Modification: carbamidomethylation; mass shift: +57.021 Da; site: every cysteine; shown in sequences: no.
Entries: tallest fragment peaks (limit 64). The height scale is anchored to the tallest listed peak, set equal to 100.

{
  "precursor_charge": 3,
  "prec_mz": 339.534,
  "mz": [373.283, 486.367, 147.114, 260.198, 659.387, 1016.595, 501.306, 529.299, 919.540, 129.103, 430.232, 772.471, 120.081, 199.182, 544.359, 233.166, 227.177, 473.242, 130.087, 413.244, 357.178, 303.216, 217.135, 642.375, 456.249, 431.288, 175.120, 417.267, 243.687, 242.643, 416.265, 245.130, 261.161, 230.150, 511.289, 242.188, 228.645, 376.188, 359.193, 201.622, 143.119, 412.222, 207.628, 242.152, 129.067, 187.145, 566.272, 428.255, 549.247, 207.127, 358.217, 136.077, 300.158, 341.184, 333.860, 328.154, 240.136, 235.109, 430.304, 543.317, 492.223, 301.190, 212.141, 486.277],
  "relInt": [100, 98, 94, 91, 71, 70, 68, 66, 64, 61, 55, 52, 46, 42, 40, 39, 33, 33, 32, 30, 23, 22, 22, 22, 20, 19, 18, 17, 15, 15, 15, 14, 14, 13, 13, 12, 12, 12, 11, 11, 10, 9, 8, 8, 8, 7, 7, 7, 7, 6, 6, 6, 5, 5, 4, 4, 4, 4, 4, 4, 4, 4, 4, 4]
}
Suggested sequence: PFLDIQKR (99%)
Modifications: none
Share of listed intensity explained: 31%
Source protein: NADH dehydrogenase [ubiquinone] iron-sulfur protein 5 (NDUFS5, O43920)
Position in protein: 2-9
Protein's organism: Homo sapiens
Residues whose order the peaks leave open: I5-Q6
Assignments: 659.387 y5, 1016.595 p, 919.540 y7, 772.471 y6, 120.081 immonium F, 544.359 y4, 473.242 b4, 357.178 DIQ internal, 303.216 y2, 217.135 a2, 175.120 y1, 245.130 b2, 376.188 FLD internal, 207.628 y3-NH3 2+, 358.217 b3, 333.860 p-NH3 3+

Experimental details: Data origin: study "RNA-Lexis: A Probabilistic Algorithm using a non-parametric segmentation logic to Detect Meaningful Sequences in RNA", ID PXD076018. Biological source: Homo sapiens. Protein digestion was performed with trypsin. Instrument of acquisition: Orbitrap Exploris 480. Where isotope peaks gave a fragment's charge, it was converted to its singly charged m/z.